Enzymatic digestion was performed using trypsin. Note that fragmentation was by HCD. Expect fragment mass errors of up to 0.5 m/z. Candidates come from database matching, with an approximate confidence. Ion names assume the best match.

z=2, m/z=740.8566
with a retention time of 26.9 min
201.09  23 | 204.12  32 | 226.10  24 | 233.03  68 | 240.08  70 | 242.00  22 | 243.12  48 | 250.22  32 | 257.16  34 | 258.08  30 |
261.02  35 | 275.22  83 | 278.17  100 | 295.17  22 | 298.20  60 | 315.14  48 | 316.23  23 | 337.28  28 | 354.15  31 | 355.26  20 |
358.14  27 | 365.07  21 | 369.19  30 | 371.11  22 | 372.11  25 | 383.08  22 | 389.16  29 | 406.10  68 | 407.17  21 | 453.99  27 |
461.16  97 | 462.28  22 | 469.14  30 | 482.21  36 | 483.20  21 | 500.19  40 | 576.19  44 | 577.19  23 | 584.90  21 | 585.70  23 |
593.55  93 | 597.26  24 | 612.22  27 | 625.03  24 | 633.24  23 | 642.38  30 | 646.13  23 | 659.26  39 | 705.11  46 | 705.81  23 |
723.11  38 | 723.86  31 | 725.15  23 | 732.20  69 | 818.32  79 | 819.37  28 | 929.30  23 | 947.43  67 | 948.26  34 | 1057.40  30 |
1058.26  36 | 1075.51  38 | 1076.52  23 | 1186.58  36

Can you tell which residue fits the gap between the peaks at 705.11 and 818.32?
It works out to 113.21, which fits leucine or isoleucine (L/I) (residue mass 113.08).

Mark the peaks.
[(275.22, "y2 +KK"), (461.16, "y3 +W"), (576.19, "y4 +D"), (705.11, "y5 +E"), (818.32, "y6 +L"), (947.43, "y7 +E"), (1075.51, "y8 +Q"), (659.26, "y10(2+) +NQ"), (278.17, "b2 +YN"), (406.10, "b3 +Q"), (257.16, "y2-H2O"), (261.02, "b2-NH3"), (389.16, "b3-NH3"), (646.13, "b5-NH3"), (250.22, "a2"), (732.20, "prec-H2O(2+)"), (407.17, "b3 M+1"), (462.28, "y3 M+1"), (819.37, "y6 M+1"), (948.26, "y7 M+1"), (1076.52, "y8 M+1")]

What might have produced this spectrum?
YNQQELEDWKK
ID confidence: 99%

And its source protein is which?
UPF0759 protein YunF (yunF, O32135), residues 222 to 232.

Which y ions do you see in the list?
y2, y3, y4, y5, y6, y7, y8 and y10.

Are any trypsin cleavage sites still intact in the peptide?
1 missed: after K10.

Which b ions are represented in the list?
b2 and b3.